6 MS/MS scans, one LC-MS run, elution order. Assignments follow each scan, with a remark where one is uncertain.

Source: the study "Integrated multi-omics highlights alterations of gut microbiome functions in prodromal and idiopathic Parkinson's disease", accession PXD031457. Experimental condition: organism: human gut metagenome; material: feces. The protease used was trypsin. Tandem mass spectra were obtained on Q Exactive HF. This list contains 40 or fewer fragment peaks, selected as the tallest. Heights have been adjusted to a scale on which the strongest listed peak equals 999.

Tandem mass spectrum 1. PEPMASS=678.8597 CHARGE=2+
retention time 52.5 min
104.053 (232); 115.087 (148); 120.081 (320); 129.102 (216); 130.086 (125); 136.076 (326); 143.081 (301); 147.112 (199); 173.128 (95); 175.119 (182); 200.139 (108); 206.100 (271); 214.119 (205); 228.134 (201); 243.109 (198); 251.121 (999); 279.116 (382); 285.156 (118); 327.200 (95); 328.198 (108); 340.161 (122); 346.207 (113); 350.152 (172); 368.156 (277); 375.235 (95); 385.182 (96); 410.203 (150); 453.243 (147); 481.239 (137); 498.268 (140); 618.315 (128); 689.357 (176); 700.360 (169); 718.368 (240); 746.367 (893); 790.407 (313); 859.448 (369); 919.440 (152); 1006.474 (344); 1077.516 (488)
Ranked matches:
- AAAGNIIPS[Formyl]STGAAK: 0.35
- AAAGNIIPSS[Formyl]TGAAK: 0.35
- AAAGNIIPSST[Formyl]GAAK: 0.20
Ion assignments, assuming the first: 147.112 [y1], 346.207 [y4], 746.367 [y8], 859.448 [y9], 143.081 [b2], 214.119 [b3], 385.182 [b5], 498.268 [b6], 129.102 [y1-H2O], 130.086 [y1-NH3], 200.139 [y2-H2O], 328.198 [y4-H2O], 368.156 [b5-NH3], 481.239 [b6-NH3], 115.087 [a2], 243.109 [internal-AGN], 285.156 [internal-GNI]

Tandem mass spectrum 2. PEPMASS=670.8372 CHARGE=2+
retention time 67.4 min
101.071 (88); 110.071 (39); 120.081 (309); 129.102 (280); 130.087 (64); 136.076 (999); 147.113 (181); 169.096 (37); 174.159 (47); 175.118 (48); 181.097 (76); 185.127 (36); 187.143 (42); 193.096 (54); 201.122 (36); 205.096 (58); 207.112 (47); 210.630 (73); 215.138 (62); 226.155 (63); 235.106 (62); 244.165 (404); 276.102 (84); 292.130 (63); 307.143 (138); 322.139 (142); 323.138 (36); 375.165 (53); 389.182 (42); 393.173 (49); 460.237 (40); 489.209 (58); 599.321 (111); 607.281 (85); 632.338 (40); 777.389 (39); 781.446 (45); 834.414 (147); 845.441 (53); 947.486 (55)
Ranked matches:
- SAYALGGLGSGVC[Carbamidomethyl]K picked at isotope +1: 0.99
Matched intensity: 56%
Bond coverage: 7 of 13
Ion assignments: 147.113 [y1], 307.143 [y2], 607.281 [y6], 777.389 [y8], 834.414 [y9], 947.486 [y10], 322.139 [b3], 393.173 [b4], 129.102 [y1-H2O], 130.087 [y1-NH3], 389.182 [y3-NH3], 375.165 [b4-H2O], 185.127 [internal-AL], 207.112 [internal-AY-CO], 235.106 [internal-AY], 136.076 [Y immonium], 323.138 [b3 iso1]

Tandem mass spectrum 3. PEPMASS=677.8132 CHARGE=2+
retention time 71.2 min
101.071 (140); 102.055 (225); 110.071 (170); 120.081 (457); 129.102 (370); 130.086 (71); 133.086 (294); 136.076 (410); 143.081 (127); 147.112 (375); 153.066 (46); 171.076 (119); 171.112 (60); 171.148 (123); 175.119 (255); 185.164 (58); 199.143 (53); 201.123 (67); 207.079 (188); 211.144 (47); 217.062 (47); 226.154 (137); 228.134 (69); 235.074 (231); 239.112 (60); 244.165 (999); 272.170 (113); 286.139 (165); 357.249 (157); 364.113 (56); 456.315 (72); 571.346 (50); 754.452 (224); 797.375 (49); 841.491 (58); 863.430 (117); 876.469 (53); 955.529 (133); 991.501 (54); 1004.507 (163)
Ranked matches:
- M[Oxidation]SEDGTFDVLPK: 0.99
Matched intensity: 56%
Bond coverage: 8 of 11
Ion assignments: 147.112 [y1], 244.165 [y2], 357.249 [y3], 456.315 [y4], 571.346 [y5], 876.469 [y8], 991.501 [y9], 235.074 [b2], 364.113 [b3], 129.102 [y1-H2O], 130.086 [y1-NH3], 226.154 [y2-H2O], 171.076 [b2-CH4SO], 217.062 [b2-H2O], 207.079 [a2], 211.144 [internal-LP], 102.055 [E immonium], 120.081 [F immonium]

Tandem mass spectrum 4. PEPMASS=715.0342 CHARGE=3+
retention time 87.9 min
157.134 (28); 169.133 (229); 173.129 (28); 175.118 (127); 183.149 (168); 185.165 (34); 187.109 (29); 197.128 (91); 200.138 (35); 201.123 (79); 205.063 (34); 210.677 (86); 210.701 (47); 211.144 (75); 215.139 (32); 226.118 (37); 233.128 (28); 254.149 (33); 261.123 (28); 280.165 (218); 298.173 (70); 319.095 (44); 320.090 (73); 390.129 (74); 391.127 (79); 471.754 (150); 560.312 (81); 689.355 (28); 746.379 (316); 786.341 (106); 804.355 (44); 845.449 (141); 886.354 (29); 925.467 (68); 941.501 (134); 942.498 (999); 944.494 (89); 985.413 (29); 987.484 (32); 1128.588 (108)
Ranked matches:
- GM[Oxidation]DAIATGAPISVPVGENTLGR picked at isotope +1: 0.99
Matched intensity: 83%
Bond coverage: 11 of 21
Ion assignments: 175.118 [y1], 560.312 [y5], 689.355 [y6], 746.379 [y7], 845.449 [y8], 942.498 [y9], 471.754 [y9 2+], 1128.588 [y11], 205.063 [b2], 320.090 [b3], 391.127 [b4], 804.355 [b9], 925.467 [y9-NH3], 786.341 [b9-H2O], 169.133 [internal-VP-CO], 173.129 [internal-IS-CO], 183.149 [internal-PI-CO], 187.109 [internal-SV], 197.128 [internal-VP], 201.123 [internal-IS], 211.144 [internal-PI], 215.139 [internal-TL], 226.118 [internal-GAP], 254.149 [internal-PVG], 280.165 [internal-PIS-H2O], 298.173 [internal-PIS]

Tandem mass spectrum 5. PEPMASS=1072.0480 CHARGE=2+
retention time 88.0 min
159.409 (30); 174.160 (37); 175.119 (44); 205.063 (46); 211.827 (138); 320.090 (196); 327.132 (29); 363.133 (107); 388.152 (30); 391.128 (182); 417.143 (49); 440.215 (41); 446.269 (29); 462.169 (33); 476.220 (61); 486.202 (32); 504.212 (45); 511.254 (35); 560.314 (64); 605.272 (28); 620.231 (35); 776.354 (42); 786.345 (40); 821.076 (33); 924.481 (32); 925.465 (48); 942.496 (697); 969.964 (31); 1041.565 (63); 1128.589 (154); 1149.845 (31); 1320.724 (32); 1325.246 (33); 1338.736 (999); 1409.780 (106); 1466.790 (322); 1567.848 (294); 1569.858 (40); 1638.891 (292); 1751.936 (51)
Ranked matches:
- GM[Oxidation]DAIATGAPISVPVGENTLGR picked at isotope +1: 0.99
Matched intensity: 86%
Bond coverage: 14 of 21
Ion assignments: 175.119 [y1], 446.269 [y4], 560.314 [y5], 942.496 [y9], 1041.565 [y10], 1128.589 [y11], 1338.736 [y13], 1409.780 [y14], 1466.790 [y15], 1567.848 [y16], 1638.891 [y17], 205.063 [b2], 320.090 [b3], 391.128 [b4], 504.212 [b5], 924.481 [y9-H2O], 925.465 [y9-NH3], 1320.724 [y13-H2O], 327.132 [b4-CH4SO], 440.215 [b5-CH4SO], 486.202 [b5-H2O], 511.254 [b6-CH4SO], 786.345 [b9-H2O], 363.133 [a4], 476.220 [a5]

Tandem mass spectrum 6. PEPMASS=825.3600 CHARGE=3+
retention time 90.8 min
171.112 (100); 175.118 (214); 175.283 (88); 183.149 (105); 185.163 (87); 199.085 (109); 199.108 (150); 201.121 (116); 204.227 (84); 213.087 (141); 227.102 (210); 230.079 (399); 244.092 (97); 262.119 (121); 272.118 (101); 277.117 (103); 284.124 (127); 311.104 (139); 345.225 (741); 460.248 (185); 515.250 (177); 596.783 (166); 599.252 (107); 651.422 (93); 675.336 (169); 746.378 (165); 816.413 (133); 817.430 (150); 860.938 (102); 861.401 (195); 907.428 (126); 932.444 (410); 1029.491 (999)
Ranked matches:
- YM[Oxidation]FPMGTPDPEYPADASQN[Deamidated]GIR: 0.80
- YMFPM[Oxidation]GTPDPEYPADASQN[Deamidated]GIR: 0.05
Ion assignments, assuming the first: 175.118 [y1], 345.225 [y3], 460.248 [y4], 675.336 [y6], 746.378 [y7], 861.401 [y8], 932.444 [y9], 1029.491 [y10], 515.250 [y10 2+], 596.783 [y11 2+], 311.104 [b2], 171.112 [internal-GI], 199.108 [internal-TP], 213.087 [internal-PD], 227.102 [internal-PE], 244.092 [internal-QN[Deamidated]], 284.124 [internal-PAD], 599.252 [internal-PMGTPD]